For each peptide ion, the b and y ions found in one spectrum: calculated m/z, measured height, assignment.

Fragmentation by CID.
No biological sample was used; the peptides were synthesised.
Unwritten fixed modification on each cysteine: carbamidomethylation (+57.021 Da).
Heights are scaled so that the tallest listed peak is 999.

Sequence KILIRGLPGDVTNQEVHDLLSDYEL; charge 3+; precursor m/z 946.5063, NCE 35
424.21	18	y3
532.33	70	b10++
626.27	35	y5
689.41	18	b13++
739.35	35	y6
753.44	53	b14++
794.56	105	b7
817.96	70	b15++
852.43	18	y7
867.50	53	b16++
891.61	18	b8
936.03	35	b17++
993.54	88	b18++
1022.48	88	y18++
1050.08	316	b19++
1063.66	18	b10
1104.52	35	y9
1106.63	999	b20++
1107.53	351	y20++
1150.14	333	b21++
1162.73	18	b11
1203.59	18	y10
1207.66	754	b22++
1289.19	631	b23++
1298.67	35	y23++
1353.71	105	b24++
1355.21	70	y24++

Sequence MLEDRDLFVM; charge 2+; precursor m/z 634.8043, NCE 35
245.13	20	b2
249.13	160	y2
374.17	20	b3
390.71	10	y6++
396.20	60	y3
489.20	30	b4
509.28	10	y4
510.74	240	b8++
560.28	999	b9++
569.28	40	y9++
624.31	10	y5
645.30	30	b5
760.33	30	b6
780.41	10	y6
873.41	180	b7
895.43	30	y7
1020.48	529	b8
1024.48	80	y8
1119.55	230	b9

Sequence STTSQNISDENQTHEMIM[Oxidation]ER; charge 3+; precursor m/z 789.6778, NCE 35
451.20	21	y3
505.23	31	b5
531.74	21	y8++
619.27	52	b6
652.79	62	y10++
717.31	114	y11++
732.35	104	b7
772.33	343	b14++
774.82	62	y12++
818.34	999	y13++
819.38	187	b8
874.88	302	y14++
931.90	489	y15++
934.41	31	b9
995.93	208	y16++
1039.45	406	y17++
1089.97	354	y18++

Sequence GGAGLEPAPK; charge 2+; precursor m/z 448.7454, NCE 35
147.11	10	y1
186.09	100	b3
243.11	130	b4
244.17	270	y2
315.20	20	y3
327.69	350	y6++
356.19	589	b5
391.72	519	y8++
412.26	509	y4
420.23	30	y9++
485.24	280	b6
541.30	999	y5
582.29	20	b7
653.33	300	b8
654.38	360	y6
711.40	509	y7
750.38	40	b9
782.44	20	y8

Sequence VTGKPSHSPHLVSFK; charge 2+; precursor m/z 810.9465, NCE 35
294.18	20	y2
381.21	150	y3
386.24	60	b4
480.28	90	y4
483.29	20	b5
514.77	10	b10++
569.80	10	y10++
570.32	20	b6
571.31	40	b11++
593.37	50	y5
618.33	60	y11++
620.84	120	b12++
664.36	80	b13++
682.38	70	y12++
707.38	110	b7
710.89	200	y13++
730.42	70	y6
737.89	220	b14++
761.41	100	y14++
794.42	230	b8
827.48	190	y7
891.47	10	b9
914.51	170	y8
1028.53	50	b10
1051.57	70	y9
1138.60	50	y10
1141.61	110	b11
1235.65	999	y11
1240.68	200	b12
1327.71	30	b13
1420.77	10	y13

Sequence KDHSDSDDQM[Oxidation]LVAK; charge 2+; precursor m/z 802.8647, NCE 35
244.13	20	b2
317.22	50	y3
381.19	60	b3
430.30	30	y4
450.67	30	b8++
468.22	30	b4
577.34	30	y5
583.25	240	b5
588.22	100	b10++
612.77	90	y11++
644.76	210	b11++
670.28	30	b6
681.30	999	y12++
694.29	180	b12++
705.40	280	y6
729.81	519	b13++
738.82	559	y13++
785.31	480	b7
820.42	180	y7
900.33	370	b8
935.45	50	y8
1022.48	320	y9
1028.39	50	b9
1137.51	130	y10
1175.43	30	b10
1224.54	200	y11
1288.51	70	b11
1361.60	70	y12
1387.58	170	b12
1458.62	40	b13
1476.63	30	y13

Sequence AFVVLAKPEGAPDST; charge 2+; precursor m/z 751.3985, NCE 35
219.11	10	b2
318.18	70	b3
417.25	90	b4
419.18	490	y4
490.21	30	y5
530.33	220	b5
547.24	40	y6
592.81	20	y12++
601.37	579	b6
642.35	30	y13++
648.35	50	b13++
691.87	270	b14++
729.47	280	b7
773.33	659	y8
901.43	400	y9
955.56	120	b9
972.46	360	y10
1012.58	30	b10
1083.62	999	b11
1085.55	230	y11
1184.62	70	y12
1295.70	30	b13

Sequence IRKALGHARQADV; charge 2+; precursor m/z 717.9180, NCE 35
502.32	20	b9++
566.35	20	b10++
583.33	10	y11++
588.31	20	y5
601.87	20	b11++
639.43	40	b6
659.35	999	y6
661.38	30	y12++
853.43	10	y8
1037.55	20	y10
1165.64	30	y11

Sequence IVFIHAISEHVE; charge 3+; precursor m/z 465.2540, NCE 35
213.16	70	b2
384.19	20	y3
517.77	60	y9++
574.32	20	b10++
591.30	999	y10++
600.26	20	y5
623.85	10	b11++
640.84	120	y11++

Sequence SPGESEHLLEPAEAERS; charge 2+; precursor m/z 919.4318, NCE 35
371.16	30	b4
458.19	10	b5
462.23	100	y4
540.25	30	b10++
587.23	30	b6
591.27	40	y5
626.32	40	y11++
662.31	20	y6
688.82	20	b13++
690.84	20	y12++
724.29	90	b7
734.36	90	y13++
759.36	999	y7
788.86	20	b15++
798.88	60	y14++
827.39	619	y15++
837.37	300	b8
866.91	170	b16++
875.92	90	y16++
888.41	559	y8
950.46	220	b9
1001.49	509	y9
1079.50	569	b10
1114.57	230	y10
1247.59	30	b12
1251.63	180	y11
1376.63	40	b13
1380.68	30	y12
1447.67	10	b14
1467.71	60	y13
1576.71	30	b15
1596.75	20	y14